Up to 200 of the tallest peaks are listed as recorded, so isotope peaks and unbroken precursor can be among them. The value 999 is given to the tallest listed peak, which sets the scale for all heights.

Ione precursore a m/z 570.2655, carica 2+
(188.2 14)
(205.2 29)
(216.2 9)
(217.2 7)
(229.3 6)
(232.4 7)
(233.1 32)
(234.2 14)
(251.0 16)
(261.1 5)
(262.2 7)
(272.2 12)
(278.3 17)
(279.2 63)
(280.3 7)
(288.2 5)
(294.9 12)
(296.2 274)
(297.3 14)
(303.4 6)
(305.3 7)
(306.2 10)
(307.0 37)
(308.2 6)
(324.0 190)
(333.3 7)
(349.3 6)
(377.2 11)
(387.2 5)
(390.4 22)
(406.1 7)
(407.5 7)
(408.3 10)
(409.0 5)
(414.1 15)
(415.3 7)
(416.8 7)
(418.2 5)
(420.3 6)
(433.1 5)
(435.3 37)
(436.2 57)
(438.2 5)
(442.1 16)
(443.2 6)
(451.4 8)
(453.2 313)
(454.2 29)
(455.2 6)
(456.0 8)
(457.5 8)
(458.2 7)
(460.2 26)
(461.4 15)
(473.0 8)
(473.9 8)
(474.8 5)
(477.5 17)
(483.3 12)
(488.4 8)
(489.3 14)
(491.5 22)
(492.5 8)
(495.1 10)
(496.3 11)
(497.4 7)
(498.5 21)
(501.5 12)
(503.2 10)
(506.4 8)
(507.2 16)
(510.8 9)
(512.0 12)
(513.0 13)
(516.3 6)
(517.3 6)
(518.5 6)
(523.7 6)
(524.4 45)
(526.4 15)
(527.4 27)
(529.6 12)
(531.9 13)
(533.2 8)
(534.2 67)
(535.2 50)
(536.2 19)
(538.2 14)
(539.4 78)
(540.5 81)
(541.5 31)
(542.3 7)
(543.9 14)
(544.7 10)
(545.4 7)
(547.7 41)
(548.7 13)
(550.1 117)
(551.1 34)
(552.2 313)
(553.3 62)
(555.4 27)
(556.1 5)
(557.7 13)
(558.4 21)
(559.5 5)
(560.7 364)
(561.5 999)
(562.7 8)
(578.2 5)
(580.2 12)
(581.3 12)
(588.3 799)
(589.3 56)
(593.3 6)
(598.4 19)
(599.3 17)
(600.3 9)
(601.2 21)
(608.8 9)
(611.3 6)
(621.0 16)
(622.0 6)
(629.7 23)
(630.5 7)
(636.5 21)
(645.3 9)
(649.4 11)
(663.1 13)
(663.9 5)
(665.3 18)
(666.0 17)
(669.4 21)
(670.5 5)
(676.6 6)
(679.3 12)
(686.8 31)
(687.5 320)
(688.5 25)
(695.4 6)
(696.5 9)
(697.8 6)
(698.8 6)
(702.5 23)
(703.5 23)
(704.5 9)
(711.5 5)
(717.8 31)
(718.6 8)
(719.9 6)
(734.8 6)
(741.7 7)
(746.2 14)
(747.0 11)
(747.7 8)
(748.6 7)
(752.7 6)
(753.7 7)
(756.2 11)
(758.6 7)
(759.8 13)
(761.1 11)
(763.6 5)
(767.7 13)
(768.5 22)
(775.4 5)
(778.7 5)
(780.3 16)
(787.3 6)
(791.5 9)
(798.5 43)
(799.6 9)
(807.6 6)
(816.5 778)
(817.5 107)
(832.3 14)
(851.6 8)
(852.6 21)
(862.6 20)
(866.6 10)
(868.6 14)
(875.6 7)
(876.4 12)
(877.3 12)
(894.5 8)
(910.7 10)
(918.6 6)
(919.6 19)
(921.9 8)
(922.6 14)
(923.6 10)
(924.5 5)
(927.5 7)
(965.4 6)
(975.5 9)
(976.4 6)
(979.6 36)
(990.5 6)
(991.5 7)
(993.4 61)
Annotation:
588.3 → y5
687.5 → y6
816.5 → y7
979.6 → y8
324.0 → b2
453.2 → b3
552.2 → b4
993.4 → b8
669.4 → y6-H2O
798.5 → y7-H2O
435.3 → b3-H2O
534.2 → b4-H2O
296.2 → a2
561.5 → precursor-H2O^2
454.2 → b3 13C
553.3 → b4 13C
589.3 → y5 13C
670.5 → y6-H2O 13C
688.5 → y6 13C
799.6 → y7-H2O 13C
817.5 → y7 13C
Peptide call: C[Carbamidomethyl]YEVPTGWK
Probability correct: 0.99
Monoisotopic mass: 1138.5117 Da
Share of listed intensity explained: 62%
Cleavages seen: 5 of 8

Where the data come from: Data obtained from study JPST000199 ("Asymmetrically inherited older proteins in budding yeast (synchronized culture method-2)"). The sample was taken from Saccharomyces cerevisiae. Conditions of this sample: run type: fraction series; material: mother cells; time: one synchronized cell cycle from virgin G1 cells; fraction: 8. The protease used was trypsin. Acquired on LTQ Orbitrap. Expect fragment mass errors of up to 0.5 m/z.